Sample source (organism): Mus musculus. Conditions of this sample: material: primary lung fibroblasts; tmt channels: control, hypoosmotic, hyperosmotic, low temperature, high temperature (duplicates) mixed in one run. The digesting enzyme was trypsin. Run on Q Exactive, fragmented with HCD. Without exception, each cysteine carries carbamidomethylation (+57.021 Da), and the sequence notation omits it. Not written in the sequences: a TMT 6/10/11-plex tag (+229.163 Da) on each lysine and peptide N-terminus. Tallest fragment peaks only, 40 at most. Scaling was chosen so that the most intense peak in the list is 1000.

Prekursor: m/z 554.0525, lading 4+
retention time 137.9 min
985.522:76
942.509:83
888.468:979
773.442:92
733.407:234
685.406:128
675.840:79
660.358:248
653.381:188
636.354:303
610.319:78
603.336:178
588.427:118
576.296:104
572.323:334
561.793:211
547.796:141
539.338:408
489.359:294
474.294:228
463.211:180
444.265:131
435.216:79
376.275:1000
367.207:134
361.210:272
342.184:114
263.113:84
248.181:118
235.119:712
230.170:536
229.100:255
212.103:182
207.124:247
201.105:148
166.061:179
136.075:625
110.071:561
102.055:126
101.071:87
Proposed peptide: MLEGLDPHPMLPNYK (confidence 99%)
Precursor mass error: +0.8 ppm
Matched intensity: 83%
Bonds covered: 13 of 14
From protein: DNA topoisomerase 2-beta (Top2b, Q64511)
Protein positions: 888-902
Protein's organism: Mus musculus
Observed mass: 2212.181 Da
Matched peaks: 102.055 -> E immonium | 110.071 -> H immonium | 136.075 -> Y immonium | 201.105 -> internal PM-CO | 207.124 -> internal PH-CO | 212.103 -> internal PN | 229.100 -> internal PM | 230.170 -> intact tag | 235.119 -> internal PH | 342.184 -> internal PML | 361.210 -> b1 | 367.207 -> y4-NH3 2+ | 376.275 -> y1 | 463.211 -> internal PHPM | 474.294 -> b2 | 539.338 -> y2 | 561.793 -> b8 2+ | 576.296 -> internal PHPML | 603.336 -> b3 | 610.319 -> b9 2+ | 636.354 -> y3-NH3 | 653.381 -> y3 | 660.358 -> b4 | 675.840 -> b10 2+ | 733.407 -> y4-NH3 | 773.442 -> b5 | 888.468 -> b6 | 985.522 -> b7
Looks chimeric with: VDQIQEIVTGNPTVIK, charge 4, m/z 553.83; its peaks: 444.265 -> b2 | 489.359 -> y2 | 572.323 -> b3 | 588.427 -> y3 | 685.406 -> b4 | 942.509 -> b6